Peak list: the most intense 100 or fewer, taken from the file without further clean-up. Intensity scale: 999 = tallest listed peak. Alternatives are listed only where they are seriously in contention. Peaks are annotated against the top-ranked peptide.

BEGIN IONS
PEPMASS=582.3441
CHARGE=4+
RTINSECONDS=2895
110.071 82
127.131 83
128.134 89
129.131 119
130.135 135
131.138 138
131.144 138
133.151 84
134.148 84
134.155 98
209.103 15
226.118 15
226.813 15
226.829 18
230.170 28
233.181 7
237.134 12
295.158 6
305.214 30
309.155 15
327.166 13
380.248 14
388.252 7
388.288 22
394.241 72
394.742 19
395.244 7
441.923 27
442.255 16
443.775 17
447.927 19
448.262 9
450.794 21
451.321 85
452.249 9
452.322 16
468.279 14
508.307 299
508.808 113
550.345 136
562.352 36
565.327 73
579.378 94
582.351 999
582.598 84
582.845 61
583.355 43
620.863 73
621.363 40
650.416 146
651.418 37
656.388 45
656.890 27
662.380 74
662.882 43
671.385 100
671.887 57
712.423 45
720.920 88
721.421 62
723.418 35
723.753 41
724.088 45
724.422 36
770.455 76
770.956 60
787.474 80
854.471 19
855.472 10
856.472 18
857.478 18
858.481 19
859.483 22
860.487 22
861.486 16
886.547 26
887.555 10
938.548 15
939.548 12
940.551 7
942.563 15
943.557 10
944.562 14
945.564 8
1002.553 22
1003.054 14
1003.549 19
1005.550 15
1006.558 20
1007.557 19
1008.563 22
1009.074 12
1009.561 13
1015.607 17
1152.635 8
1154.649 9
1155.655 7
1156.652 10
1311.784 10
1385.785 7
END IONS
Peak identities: 451.321 -> y1 +K(+304.21) | 579.378 -> y2 +Q | 650.416 -> y3 +A | 787.474 -> y4 +H | 394.241 -> y4^2 | 886.547 -> y5 +V | 443.775 -> y5^2 | 656.388 -> y9^2 | 468.279 -> b1 +(+304.21)-Y | 450.794 -> b2^2 +K(+304.21) | 1015.607 -> b3 +D | 508.307 -> b3^2 | 620.863 -> b5^2 +PQ | 671.385 -> b6^2 +T | 720.920 -> b7^2 +V | 770.455 -> b8^2 +V | 562.352 -> y2-NH3 | 662.380 -> b6-H2O^2 | 582.351 -> prec^4 | 209.103 -> int(HA) | 226.118 -> int(PQ) | 237.134 -> int(VH) | 309.155 -> int(PQT-H2O) | 327.166 -> int(PQT) | 110.071 -> imm H | 305.214 -> intact tag | 127.131 -> reporter | 128.134 -> reporter | 129.131 -> reporter | 130.135 -> reporter | 131.138 -> reporter | 131.144 -> reporter | 133.151 -> reporter | 134.148 -> reporter | 134.155 -> reporter | 394.742 -> y4^2 isotope | 395.244 -> y4^2 2nd isotope | 452.322 -> y1 isotope | 508.808 -> b3^2 isotope | 582.598 -> prec^4 isotope | 582.845 -> prec^4 2nd isotope | 621.363 -> b5^2 isotope | 651.418 -> y3 isotope | 656.890 -> y9^2 isotope | 662.882 -> b6-H2O^2 isotope | 671.887 -> b6^2 isotope | 721.421 -> b7^2 isotope | 770.956 -> b8^2 isotope | 887.555 -> y5 isotope
First choice: (+304.21)-YK(+304.21)DPQTVVHAQK(+304.21)
Est. probability: 90%
Other candidates: none in contention
PTMs: a TMTpro tag on the N-terminus, a TMTpro tag on K2 and a TMTpro tag on K12; Chemical formula: C87[13C]21H175N21[15N]6O28; Calculated mass: 2325.3627 Da; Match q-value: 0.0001; Protein's organism: Bdellovibrio bacteriovorus; Stretches of unproven order: P4-Q5

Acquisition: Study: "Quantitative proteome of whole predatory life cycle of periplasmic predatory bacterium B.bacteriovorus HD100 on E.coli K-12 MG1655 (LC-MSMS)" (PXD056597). This sample is of Bdellovibrio bacteriovorus HD100 origin. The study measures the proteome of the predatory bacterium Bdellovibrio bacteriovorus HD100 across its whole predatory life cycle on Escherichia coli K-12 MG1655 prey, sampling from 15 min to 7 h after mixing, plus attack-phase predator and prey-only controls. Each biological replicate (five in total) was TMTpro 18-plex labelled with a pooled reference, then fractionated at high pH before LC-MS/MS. Recorded for this sample: strain: HD100 and K-12 MG1655; material: cell pellet; genotype: wild type; medium: Ca/HEPES buffer. For digestion, trypsin was used. The instrument used was Orbitrap Fusion Lumos.